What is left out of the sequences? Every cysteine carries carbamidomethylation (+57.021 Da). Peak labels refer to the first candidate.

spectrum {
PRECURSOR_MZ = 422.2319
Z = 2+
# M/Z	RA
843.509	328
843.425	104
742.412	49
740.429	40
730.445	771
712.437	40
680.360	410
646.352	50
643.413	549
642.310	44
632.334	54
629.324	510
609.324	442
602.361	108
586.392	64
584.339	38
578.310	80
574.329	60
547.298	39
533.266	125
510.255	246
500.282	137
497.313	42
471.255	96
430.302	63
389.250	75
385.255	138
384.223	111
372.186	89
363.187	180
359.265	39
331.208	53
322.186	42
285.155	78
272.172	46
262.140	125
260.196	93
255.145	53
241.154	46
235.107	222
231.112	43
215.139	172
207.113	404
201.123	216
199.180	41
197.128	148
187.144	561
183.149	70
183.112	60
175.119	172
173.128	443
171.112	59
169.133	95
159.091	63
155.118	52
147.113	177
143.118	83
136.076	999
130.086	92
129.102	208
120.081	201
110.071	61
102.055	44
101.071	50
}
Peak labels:
* 175.119 = y1 +R
* 272.172 = y2 +P
* 385.255 = y3 +L
* 500.282 = y4 +D
* 629.324 = y5 +E
* 742.412 = y6 +L
* 215.139 = b2 +TL
* 255.145 = y2-NH3
* 197.128 = b2-H2O
* 187.144 = a2
* 102.055 = imm E
Proposed peptides:
1) TLEDLPR [firm]
Modified residues: none | Calculated monoisotopic mass: 842.4498 Da | Error: -0.6 ppm | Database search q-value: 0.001 | Precursor neutral mass: 842.449 Da | Residues whose order the peaks leave open: none

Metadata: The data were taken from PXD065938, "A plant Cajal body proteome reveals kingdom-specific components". The sample was obtained from Nicotiana benthamiana. The protease used was trypsin. Fragments with a clear isotope pattern were recalculated as singly charged ions.